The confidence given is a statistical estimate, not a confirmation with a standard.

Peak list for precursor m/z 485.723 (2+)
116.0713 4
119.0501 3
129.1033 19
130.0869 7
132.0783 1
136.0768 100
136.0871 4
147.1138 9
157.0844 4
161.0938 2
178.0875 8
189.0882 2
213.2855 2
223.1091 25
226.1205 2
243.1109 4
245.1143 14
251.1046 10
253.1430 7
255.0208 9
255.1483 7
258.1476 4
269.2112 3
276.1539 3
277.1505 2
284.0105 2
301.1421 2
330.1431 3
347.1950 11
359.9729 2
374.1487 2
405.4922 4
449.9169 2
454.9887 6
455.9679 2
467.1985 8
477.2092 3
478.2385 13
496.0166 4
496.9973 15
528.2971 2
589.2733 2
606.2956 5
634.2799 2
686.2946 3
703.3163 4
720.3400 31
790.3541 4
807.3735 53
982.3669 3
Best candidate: YSNQMAEK
How sure: 0.99
Mods: none | Chemical formula: C40H63N11O15S | Backbone bonds with an ion: 7 of 7 | Neutral mass: 969.431 Da
Marked peaks:
136.0768	imm Y
807.3735	y7
720.3400	y6
223.1091	a2
129.1033	y1-H2O
478.2385	y4
347.1950	y3
251.1046	b2
147.1138	y1
130.0869	y1-NH3
606.2956	y5
258.1476	y2-H2O
243.1109	internal NQ
703.3163	y6-NH3
330.1431	internal SNQ
477.2092	parent-NH3^2
276.1539	y2
589.2733	y5-NH3

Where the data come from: The sample originates from Homo sapiens. Fragment ions were generated by HCD.